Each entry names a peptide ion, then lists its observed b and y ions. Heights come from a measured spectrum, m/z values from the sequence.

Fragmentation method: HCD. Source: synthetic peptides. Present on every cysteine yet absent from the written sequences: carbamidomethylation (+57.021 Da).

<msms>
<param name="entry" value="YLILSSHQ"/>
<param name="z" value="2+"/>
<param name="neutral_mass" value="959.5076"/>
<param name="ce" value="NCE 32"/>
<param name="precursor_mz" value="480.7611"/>
<peaks>
<Peak x="797.452" height="16" assignment="y7"/>
<Peak x="684.367" height="100" assignment="y6"/>
<Peak x="571.283" height="79" assignment="y5"/>
<Peak x="458.199" height="66" assignment="y4"/>
<Peak x="390.239" height="9" assignment="b3"/>
<Peak x="371.167" height="25" assignment="y3"/>
<Peak x="284.135" height="58" assignment="y2"/>
<Peak x="277.155" height="85" assignment="b2"/>
<Peak x="147.076" height="7" assignment="y1"/>
</peaks>
</msms>

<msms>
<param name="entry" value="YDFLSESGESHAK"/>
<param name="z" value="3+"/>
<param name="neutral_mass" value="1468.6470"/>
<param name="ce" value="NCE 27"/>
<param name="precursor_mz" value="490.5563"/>
<peaks>
<Peak x="1044.496" height="11" assignment="y10"/>
<Peak x="931.412" height="100" assignment="y9"/>
<Peak x="844.380" height="29" assignment="y8"/>
<Peak x="755.325" height="2" assignment="b6"/>
<Peak x="715.337" height="73" assignment="y7"/>
<Peak x="653.799" height="51" assignment="y12²⁺"/>
<Peak x="628.305" height="50" assignment="y6"/>
<Peak x="626.282" height="4" assignment="b5"/>
<Peak x="596.286" height="63" assignment="y11²⁺"/>
<Peak x="571.283" height="9" assignment="y5"/>
<Peak x="539.250" height="6" assignment="b4"/>
<Peak x="522.751" height="46" assignment="y10²⁺"/>
<Peak x="466.209" height="53" assignment="y9²⁺"/>
<Peak x="442.241" height="19" assignment="y4"/>
<Peak x="426.166" height="27" assignment="b3"/>
<Peak x="422.693" height="5" assignment="y8²⁺"/>
<Peak x="358.172" height="30" assignment="y7²⁺"/>
<Peak x="355.209" height="6" assignment="y3"/>
<Peak x="314.656" height="6" assignment="y6²⁺"/>
<Peak x="279.098" height="71" assignment="b2"/>
<Peak x="221.624" height="2" assignment="y4²⁺"/>
<Peak x="218.150" height="11" assignment="y2"/>
<Peak x="147.113" height="11" assignment="y1"/>
</peaks>
</msms>

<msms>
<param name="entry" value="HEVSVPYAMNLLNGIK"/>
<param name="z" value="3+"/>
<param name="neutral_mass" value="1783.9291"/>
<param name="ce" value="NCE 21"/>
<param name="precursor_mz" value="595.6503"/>
<peaks>
<Peak x="1233.666" height="4" assignment="y11"/>
<Peak x="1136.613" height="12" assignment="y10"/>
<Peak x="1128.514" height="12" assignment="b10"/>
<Peak x="1014.471" height="11" assignment="b9"/>
<Peak x="973.550" height="44" assignment="y9"/>
<Peak x="902.513" height="55" assignment="y8"/>
<Peak x="883.431" height="62" assignment="b8"/>
<Peak x="812.394" height="44" assignment="b7"/>
<Peak x="771.472" height="77" assignment="y7"/>
<Peak x="763.377" height="17" assignment="b14²⁺"/>
<Peak x="677.845" height="5" assignment="b12²⁺"/>
<Peak x="657.429" height="27" assignment="y6"/>
<Peak x="649.330" height="4" assignment="b6"/>
<Peak x="621.303" height="45" assignment="b11²⁺"/>
<Peak x="617.337" height="80" assignment="y11²⁺"/>
<Peak x="564.761" height="18" assignment="b10²⁺"/>
<Peak x="552.278" height="100" assignment="b5"/>
<Peak x="544.345" height="51" assignment="y5"/>
<Peak x="507.739" height="12" assignment="b9²⁺"/>
<Peak x="487.279" height="13" assignment="y9²⁺"/>
<Peak x="453.209" height="7" assignment="b4"/>
<Peak x="451.760" height="23" assignment="y8²⁺"/>
<Peak x="442.219" height="85" assignment="b8²⁺"/>
<Peak x="431.261" height="21" assignment="y4"/>
<Peak x="406.701" height="32" assignment="b7²⁺"/>
<Peak x="386.240" height="7" assignment="y7²⁺"/>
<Peak x="325.169" height="73" assignment="b6²⁺"/>
<Peak x="317.218" height="8" assignment="y3"/>
<Peak x="147.113" height="23" assignment="y1"/>
</peaks>
</msms>

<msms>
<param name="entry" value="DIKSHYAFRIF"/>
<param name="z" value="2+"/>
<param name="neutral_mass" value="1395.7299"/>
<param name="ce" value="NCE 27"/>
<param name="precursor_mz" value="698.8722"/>
<peaks>
<Peak x="1168.626" height="7" assignment="y9"/>
<Peak x="1040.531" height="69" assignment="y8"/>
<Peak x="953.499" height="41" assignment="y7"/>
<Peak x="816.440" height="51" assignment="y6"/>
<Peak x="815.405" height="4" assignment="b7"/>
<Peak x="744.367" height="15" assignment="b6"/>
<Peak x="653.377" height="34" assignment="y5"/>
<Peak x="641.359" height="83" assignment="y10²⁺"/>
<Peak x="616.333" height="37" assignment="b10²⁺"/>
<Peak x="584.817" height="100" assignment="y9²⁺"/>
<Peak x="582.340" height="14" assignment="y4"/>
<Peak x="581.304" height="16" assignment="b5"/>
<Peak x="559.791" height="25" assignment="b9²⁺"/>
<Peak x="520.769" height="25" assignment="y8²⁺"/>
<Peak x="477.253" height="13" assignment="y7²⁺"/>
<Peak x="444.245" height="18" assignment="b4"/>
<Peak x="435.271" height="11" assignment="y3"/>
<Peak x="357.213" height="11" assignment="b3"/>
<Peak x="279.170" height="4" assignment="y2"/>
<Peak x="229.118" height="10" assignment="b2"/>
<Peak x="166.086" height="26" assignment="y1"/>
</peaks>
</msms>

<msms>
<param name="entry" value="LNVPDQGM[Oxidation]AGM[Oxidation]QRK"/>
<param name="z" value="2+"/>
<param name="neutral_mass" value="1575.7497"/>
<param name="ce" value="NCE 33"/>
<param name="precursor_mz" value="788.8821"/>
<peaks>
<Peak x="1250.562" height="23" assignment="y11"/>
<Peak x="1153.509" height="3" assignment="y10"/>
<Peak x="1038.482" height="6" assignment="y9"/>
<Peak x="910.423" height="8" assignment="y8"/>
<Peak x="853.402" height="1" assignment="y7"/>
<Peak x="706.366" height="6" assignment="y6"/>
<Peak x="675.319" height="11" assignment="y12²⁺"/>
<Peak x="667.341" height="1" assignment="b6"/>
<Peak x="635.329" height="5" assignment="y5"/>
<Peak x="625.784" height="56" assignment="y11²⁺"/>
<Peak x="577.258" height="3" assignment="y10²⁺"/>
<Peak x="539.282" height="1" assignment="b5"/>
<Peak x="519.745" height="8" assignment="y9²⁺"/>
<Peak x="431.272" height="2" assignment="y3"/>
<Peak x="327.203" height="10" assignment="b3"/>
<Peak x="303.214" height="2" assignment="y2"/>
<Peak x="228.134" height="100" assignment="b2"/>
</peaks>
</msms>

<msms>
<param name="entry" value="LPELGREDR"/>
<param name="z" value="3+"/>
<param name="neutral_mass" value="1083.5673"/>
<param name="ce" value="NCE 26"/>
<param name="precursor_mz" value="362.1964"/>
<peaks>
<Peak x="486.249" height="100" assignment="y8²⁺"/>
<Peak x="437.723" height="32" assignment="y7²⁺"/>
<Peak x="373.201" height="18" assignment="y6²⁺"/>
<Peak x="316.659" height="2" assignment="y5²⁺"/>
<Peak x="290.146" height="4" assignment="y2"/>
<Peak x="175.119" height="7" assignment="y1"/>
</peaks>
</msms>

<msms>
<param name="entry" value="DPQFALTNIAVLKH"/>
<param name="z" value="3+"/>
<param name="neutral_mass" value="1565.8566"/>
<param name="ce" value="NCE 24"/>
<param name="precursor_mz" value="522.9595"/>
<peaks>
<Peak x="895.536" height="6" assignment="y8"/>
<Peak x="887.426" height="19" assignment="b8"/>
<Peak x="794.488" height="10" assignment="y7"/>
<Peak x="773.383" height="6" assignment="b7"/>
<Peak x="680.445" height="10" assignment="y6"/>
<Peak x="677.896" height="42" assignment="y12²⁺"/>
<Peak x="672.335" height="23" assignment="b6"/>
<Peak x="613.866" height="100" assignment="y11²⁺"/>
<Peak x="567.361" height="71" assignment="y5"/>
<Peak x="559.251" height="13" assignment="b5"/>
<Peak x="540.332" height="84" assignment="y10²⁺"/>
<Peak x="504.814" height="32" assignment="y9²⁺"/>
<Peak x="496.324" height="39" assignment="y4"/>
<Peak x="488.214" height="13" assignment="b4"/>
<Peak x="448.272" height="26" assignment="y8²⁺"/>
<Peak x="397.748" height="16" assignment="y7²⁺"/>
<Peak x="397.256" height="16" assignment="y3"/>
<Peak x="341.146" height="19" assignment="b3"/>
<Peak x="340.726" height="10" assignment="y6²⁺"/>
<Peak x="284.184" height="16" assignment="y5²⁺"/>
<Peak x="213.087" height="23" assignment="b2"/>
<Peak x="156.077" height="26" assignment="y1"/>
</peaks>
</msms>

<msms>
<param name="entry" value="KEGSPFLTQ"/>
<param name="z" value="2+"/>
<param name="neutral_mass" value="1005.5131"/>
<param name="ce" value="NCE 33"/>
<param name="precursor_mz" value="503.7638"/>
<peaks>
<Peak x="860.451" height="14" assignment="b8"/>
<Peak x="759.404" height="31" assignment="b7"/>
<Peak x="646.320" height="27" assignment="b6"/>
<Peak x="605.329" height="5" assignment="y5"/>
<Peak x="499.251" height="4" assignment="b5"/>
<Peak x="430.729" height="4" assignment="b8²⁺"/>
<Peak x="402.198" height="7" assignment="b4"/>
<Peak x="361.208" height="2" assignment="y3"/>
<Peak x="323.663" height="1" assignment="b6²⁺"/>
<Peak x="315.166" height="1" assignment="b3"/>
<Peak x="258.145" height="3" assignment="b2"/>
<Peak x="250.129" height="1" assignment="b5²⁺"/>
<Peak x="248.124" height="76" assignment="y2"/>
<Peak x="147.076" height="100" assignment="y1"/>
</peaks>
</msms>

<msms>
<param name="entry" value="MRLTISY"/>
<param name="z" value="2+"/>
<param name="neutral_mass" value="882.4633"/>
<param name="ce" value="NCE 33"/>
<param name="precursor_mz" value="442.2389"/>
<peaks>
<Peak x="702.397" height="35" assignment="b6"/>
<Peak x="615.365" height="37" assignment="b5"/>
<Peak x="502.281" height="46" assignment="b4"/>
<Peak x="401.233" height="3" assignment="b3"/>
<Peak x="351.702" height="4" assignment="b6²⁺"/>
<Peak x="288.149" height="10" assignment="b2"/>
<Peak x="269.113" height="46" assignment="y2"/>
<Peak x="182.081" height="100" assignment="y1"/>
</peaks>
</msms>